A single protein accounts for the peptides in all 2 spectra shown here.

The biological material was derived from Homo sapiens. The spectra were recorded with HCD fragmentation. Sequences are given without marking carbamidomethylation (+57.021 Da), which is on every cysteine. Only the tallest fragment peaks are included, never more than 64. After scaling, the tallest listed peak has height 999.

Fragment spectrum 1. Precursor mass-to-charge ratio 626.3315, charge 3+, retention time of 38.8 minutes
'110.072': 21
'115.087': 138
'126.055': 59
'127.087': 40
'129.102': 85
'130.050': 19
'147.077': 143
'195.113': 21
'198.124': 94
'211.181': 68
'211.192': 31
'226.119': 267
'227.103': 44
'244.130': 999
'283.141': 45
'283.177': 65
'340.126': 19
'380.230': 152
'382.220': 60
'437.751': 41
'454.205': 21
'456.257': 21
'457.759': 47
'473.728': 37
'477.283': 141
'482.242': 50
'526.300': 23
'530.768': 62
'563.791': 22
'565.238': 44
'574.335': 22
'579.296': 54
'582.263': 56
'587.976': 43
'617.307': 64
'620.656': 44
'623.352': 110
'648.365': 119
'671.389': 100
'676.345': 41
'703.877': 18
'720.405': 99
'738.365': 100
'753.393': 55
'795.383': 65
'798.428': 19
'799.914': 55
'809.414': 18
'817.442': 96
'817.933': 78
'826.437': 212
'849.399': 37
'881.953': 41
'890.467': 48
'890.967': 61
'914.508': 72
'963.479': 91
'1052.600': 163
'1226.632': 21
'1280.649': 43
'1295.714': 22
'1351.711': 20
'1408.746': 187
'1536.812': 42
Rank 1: PQGGNQPQRPPPPPGKPQ
How sure: very high, 99%
Labelled peaks: y(1)-NH3 = 130.05; y(1) = 147.08; internal PP = 195.11; a(2) = 198.12; b(2) = 226.12; y(2)-NH3 = 227.10; y(2) = 244.13; b(3) = 283.14; internal PGK = 283.18; internal PPGK = 380.23; internal PQR = 382.22; b(5) = 454.21; y(9) 2+ = 457.76; b(9)-NH3 2+ = 473.73; internal PPPGK = 477.28; b(9) 2+ = 482.24; y(5) = 526.30; b(10) 2+ = 530.77; b(6)-NH3 = 565.24; internal PPPPGK = 574.34; b(11) 2+ = 579.30; b(6) = 582.26; precursor-NH3 3+ = 620.66; y(6) = 623.35; y(12) 2+ = 648.37; b(13) 2+ = 676.35; y(13)-NH3 2+ = 703.88; y(7) = 720.41; b(15) 2+ = 753.39; y(16)-NH3 2+ = 817.93; y(16) 2+ = 826.44; y(17)-NH3 2+ = 881.95; y(17) 2+ = 890.47; y(17) 2+ isotope = 890.97; y(9) = 914.51; b(9) = 963.48; y(12) = 1295.71

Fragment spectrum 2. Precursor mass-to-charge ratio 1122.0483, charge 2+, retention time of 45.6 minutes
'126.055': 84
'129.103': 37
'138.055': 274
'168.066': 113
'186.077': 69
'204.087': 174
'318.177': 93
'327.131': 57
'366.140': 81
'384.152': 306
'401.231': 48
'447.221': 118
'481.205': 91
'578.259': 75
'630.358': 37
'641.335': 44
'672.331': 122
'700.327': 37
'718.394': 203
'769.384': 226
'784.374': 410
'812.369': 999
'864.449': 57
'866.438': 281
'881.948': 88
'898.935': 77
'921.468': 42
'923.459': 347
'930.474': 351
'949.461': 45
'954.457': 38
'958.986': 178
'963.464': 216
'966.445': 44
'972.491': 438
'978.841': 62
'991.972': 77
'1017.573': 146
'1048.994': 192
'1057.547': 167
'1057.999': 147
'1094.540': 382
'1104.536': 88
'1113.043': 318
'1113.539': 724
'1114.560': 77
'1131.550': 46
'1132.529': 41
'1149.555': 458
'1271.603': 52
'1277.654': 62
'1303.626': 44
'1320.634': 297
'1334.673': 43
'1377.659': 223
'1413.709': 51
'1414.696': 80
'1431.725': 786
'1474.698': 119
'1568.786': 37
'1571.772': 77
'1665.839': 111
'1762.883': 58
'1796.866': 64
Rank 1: (-17.03)-QSQGPPPHPGKPEGPPPQEGNK
How sure: very high, 99%
Labelled peaks: y(1)-H2O = 129.10; y(3) = 318.18; b(3) = 327.13; b(4)-H2O = 366.14; b(4) = 384.15; y(4) = 447.22; b(5) = 481.21; b(6) = 578.26; y(6) = 672.33; y(7) = 769.38; a(8) = 784.37; b(8) = 812.37; y(8) = 866.44; y(17) 2+ = 881.95; b(18) 2+ = 898.94; y(18)-H2O 2+ = 921.47; y(9) = 923.46; y(18) 2+ = 930.47; b(19)-H2O 2+ = 954.46; y(19) 2+ = 958.99; b(19) 2+ = 963.46; b(10) = 966.45; b(20) 2+ = 991.97; b(21) 2+ = 1048.99; b(11) = 1094.54; precursor-H2O 2+ = 1113.04; precursor-NH3 2+ = 1113.54; y(11)-H2O = 1131.55; y(11)-NH3 = 1132.53; y(11) = 1149.56; y(12) = 1277.65; b(13) = 1320.63; y(13) = 1334.67; b(14) = 1377.66; y(14)-H2O = 1413.71; y(14)-NH3 = 1414.70; y(14) = 1431.73; b(15) = 1474.70; y(15) = 1568.79; b(16) = 1571.77; y(16) = 1665.84; y(17) = 1762.88; b(18) = 1796.87

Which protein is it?
Basic salivary proline-rich protein 4 (PRB4, P10163).

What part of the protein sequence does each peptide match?
PQGGNQPQRPPPPPGKPQ (41-58), QSQGPPPHPGKPEGPPPQEGNK (214-235).

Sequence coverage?
Coverage: 40 of 310 residues, 13%.